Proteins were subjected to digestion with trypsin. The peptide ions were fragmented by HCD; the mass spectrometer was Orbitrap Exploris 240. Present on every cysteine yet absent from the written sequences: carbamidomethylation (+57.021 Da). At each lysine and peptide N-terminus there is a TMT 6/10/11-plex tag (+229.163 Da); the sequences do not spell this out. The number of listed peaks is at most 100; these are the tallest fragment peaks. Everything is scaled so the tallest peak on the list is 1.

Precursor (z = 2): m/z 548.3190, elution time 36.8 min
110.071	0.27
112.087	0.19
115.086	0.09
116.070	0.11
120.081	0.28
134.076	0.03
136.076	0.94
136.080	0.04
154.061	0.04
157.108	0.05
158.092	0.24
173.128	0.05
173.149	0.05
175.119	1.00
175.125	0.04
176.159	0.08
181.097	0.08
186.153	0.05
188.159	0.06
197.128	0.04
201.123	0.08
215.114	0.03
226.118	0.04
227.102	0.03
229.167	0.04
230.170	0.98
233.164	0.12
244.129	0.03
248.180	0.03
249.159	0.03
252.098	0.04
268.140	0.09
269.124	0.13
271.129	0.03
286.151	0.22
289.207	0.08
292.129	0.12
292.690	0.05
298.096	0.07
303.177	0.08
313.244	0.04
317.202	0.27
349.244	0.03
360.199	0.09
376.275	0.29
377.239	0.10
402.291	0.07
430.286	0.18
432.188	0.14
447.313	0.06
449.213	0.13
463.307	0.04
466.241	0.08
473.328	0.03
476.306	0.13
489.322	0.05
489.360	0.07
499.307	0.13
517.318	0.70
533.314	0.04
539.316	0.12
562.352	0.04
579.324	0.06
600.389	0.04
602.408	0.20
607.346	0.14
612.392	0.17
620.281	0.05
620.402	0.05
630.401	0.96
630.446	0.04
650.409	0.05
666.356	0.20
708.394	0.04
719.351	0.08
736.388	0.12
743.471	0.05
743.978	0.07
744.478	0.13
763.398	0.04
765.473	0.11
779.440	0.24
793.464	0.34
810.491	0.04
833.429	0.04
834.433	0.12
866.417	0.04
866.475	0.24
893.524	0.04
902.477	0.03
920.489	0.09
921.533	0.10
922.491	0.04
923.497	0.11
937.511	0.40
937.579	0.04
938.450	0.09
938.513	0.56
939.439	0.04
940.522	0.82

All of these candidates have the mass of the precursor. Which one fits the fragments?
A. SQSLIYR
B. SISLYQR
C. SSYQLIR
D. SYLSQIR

B, that is, SISLYQR. Matched b and y fragment ions: 4 for A, 11 for B, 4 for C and 4 for D.

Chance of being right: 0.99
Peak assignments: 175.119 (y1); 230.170 (whole tag); 630.401 (b4); 136.076 (immonium Y); 517.318 (b3); 793.464 (b5); 317.202 (b1); 779.440 (y6); 158.092 (y1-NH3); 286.151 (y2-NH3); 666.356 (y5); 602.408 (a4); 112.087 (immonium R-NH3); 430.286 (b2); 612.392 (b4-H2O); 449.213 (y3-NH3); 499.307 (b3-H2O); 539.316 (precursor-H2O(2+)); 292.129 (int(YQ)); 765.473 (a5); 303.177 (y2); 289.207 (a1); 466.241 (y3); 201.123 (int(IS)); 402.291 (a2); 579.324 (y4); 173.128 (int(IS-CO)); 157.108 (y1-H2O); 489.322 (a3)
Probable co-eluting peptide: FVMEQGR, charge 2, m/z 548.29; its peaks: 360.199 (y3); 476.306 (b2); 607.346 (b3); 620.281 (y5); 719.351 (y6); 736.388 (b4)